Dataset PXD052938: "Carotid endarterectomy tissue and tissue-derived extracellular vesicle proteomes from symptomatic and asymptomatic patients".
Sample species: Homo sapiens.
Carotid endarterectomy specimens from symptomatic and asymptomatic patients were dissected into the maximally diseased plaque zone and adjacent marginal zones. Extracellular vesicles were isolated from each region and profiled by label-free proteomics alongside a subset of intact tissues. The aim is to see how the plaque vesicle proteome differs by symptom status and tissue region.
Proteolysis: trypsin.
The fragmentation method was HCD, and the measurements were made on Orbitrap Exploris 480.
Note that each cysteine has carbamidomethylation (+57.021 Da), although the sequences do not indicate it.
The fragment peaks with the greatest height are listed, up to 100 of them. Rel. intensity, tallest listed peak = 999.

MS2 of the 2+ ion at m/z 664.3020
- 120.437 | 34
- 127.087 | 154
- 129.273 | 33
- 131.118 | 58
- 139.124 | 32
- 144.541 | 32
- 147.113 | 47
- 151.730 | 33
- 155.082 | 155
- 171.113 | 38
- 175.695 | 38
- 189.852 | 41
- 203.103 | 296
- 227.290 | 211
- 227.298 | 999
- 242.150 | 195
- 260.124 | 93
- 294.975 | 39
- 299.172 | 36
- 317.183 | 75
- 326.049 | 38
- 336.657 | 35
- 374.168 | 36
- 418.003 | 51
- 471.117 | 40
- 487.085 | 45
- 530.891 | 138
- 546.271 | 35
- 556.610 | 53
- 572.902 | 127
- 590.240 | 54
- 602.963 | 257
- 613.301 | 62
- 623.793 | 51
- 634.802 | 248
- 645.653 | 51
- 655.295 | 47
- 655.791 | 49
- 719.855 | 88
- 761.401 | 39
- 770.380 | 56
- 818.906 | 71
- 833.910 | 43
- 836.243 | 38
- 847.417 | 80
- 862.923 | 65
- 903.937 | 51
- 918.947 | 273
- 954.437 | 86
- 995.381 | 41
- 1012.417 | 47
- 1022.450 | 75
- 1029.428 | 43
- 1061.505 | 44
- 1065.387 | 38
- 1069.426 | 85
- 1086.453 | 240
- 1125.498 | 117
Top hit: IQGM[+15.9949]EHLENGPS
Assignment confidence: 60%
Close rivals: other (40%)
Neutral mass: 1326.589 Da
Annotated peaks: 203.103 y2 | 242.150 b2 | 260.124 y3 | 299.172 b3 | 374.168 y4 | 655.295 p-H2O 2+ | 655.791 p-NH3 2+ | 954.437 b8 | 1022.450 y10-CH4SO | 1029.428 y9 | 1061.505 b10-CH4SO | 1069.426 y10-NH3 | 1086.453 y10 | 1125.498 b10